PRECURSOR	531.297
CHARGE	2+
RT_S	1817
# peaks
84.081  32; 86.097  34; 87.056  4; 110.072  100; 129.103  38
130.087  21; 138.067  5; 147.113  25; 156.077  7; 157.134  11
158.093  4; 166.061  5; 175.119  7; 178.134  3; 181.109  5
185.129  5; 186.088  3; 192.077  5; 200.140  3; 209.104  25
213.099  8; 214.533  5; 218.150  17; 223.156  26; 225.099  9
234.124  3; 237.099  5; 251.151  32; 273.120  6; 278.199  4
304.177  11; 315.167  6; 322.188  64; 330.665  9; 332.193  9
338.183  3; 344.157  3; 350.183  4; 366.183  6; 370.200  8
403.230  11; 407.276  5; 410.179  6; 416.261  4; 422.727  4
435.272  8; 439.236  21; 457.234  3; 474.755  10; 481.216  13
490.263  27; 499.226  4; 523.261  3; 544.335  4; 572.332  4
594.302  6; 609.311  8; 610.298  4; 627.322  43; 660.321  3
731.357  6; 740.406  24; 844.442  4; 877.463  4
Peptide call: IAHLHSANAK (99%)
PTMs: none | Chemical formula: C46H76N16O13 | Theoretical neutral mass: 1060.5778 Da | Share of listed intensity explained: 84% | Backbone bonds with an ion: 9 of 9 | Order taken from the database: none
Fragment ions: 147.113 y1, 218.150 y2, 332.193 y3, 403.230 y4, 490.263 y5, 627.322 y6, 740.406 y7, 877.463 y8, 439.236 y8 2+, 474.755 y9 2+, 185.129 b2, 322.188 b3, 435.272 b4, 572.332 b5, 844.442 b8, 422.727 b8 2+, 129.103 y1-H2O, 130.087 y1-NH3, 200.140 y2-H2O, 315.167 y3-NH3, 609.311 y6-H2O, 610.298 y6-NH3, 304.177 b3-H2O, 157.134 a2, 407.276 a4, 544.335 a5, 158.093 internal-AN-CO, 181.109 internal-AH-CO, 186.088 internal-AN, 209.104 internal-AH, 223.156 internal-HL-CO, 225.099 internal-HS, 251.151 internal-HL, 273.120 internal-SAN, 338.183 internal-LHS, 344.157 internal-SANA, 410.179 internal-HSAN, 84.081 immonium K-NH3, 86.097 immonium L/I, 87.056 immonium N, 110.072 immonium H

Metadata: Species: Staphylococcus aureus. Conditions of this sample: strain: SA191REV (sequence type 239); material: cells; medium: LB. enzyme=trypsin. The measurements were made on Q Exactive HF.